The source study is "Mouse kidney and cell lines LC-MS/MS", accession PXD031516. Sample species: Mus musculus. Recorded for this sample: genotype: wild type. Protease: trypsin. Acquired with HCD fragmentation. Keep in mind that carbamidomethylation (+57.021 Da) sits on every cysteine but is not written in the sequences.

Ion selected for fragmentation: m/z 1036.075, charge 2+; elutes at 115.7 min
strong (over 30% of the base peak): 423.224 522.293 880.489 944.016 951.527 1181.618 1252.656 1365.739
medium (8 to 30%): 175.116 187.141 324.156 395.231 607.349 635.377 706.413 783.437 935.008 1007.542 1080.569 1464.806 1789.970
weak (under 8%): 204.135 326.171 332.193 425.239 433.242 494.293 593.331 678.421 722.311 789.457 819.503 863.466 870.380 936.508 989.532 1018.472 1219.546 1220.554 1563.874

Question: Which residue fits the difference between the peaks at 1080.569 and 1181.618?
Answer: The separation is 101.049, consistent with threonine (T) at residue mass 101.048.

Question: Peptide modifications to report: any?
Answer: No modifications to list.

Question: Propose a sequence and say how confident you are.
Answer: LAPPEVVIATEAPPPSLVDR
Match confidence: very strong
Next best: nothing close

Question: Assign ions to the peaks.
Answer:
175.116 y1
324.156 internal PPE
326.171 internal PEV
395.231 internal PPSL
423.224 internal PPEV
425.239 internal PEVV
522.293 internal PPEVV
607.349 b6
635.377 internal PPEVVI
678.421 a7
706.413 b7
783.437 y7
819.503 b8
863.466 y8-17
880.489 y8
935.008 y18-18^2
944.016 y18^2
951.527 y9
1080.569 y10
1181.618 y11
1252.656 y12
1365.739 y13
1464.806 y14
1563.874 y15
1789.970 y17

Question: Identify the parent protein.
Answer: Protein Abitram (Abitram, Q80ZQ9), residues 11 to 30.

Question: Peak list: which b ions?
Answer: b6, b7 and b8.

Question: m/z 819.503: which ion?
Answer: m/z 819.503 is due to b8, that is, the first 8 residues (LAPPEVVI), charge 1+.

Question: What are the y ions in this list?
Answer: y1, y7, y8, y9, y10, y11, y12, y13, y14, y15, y17 and y18.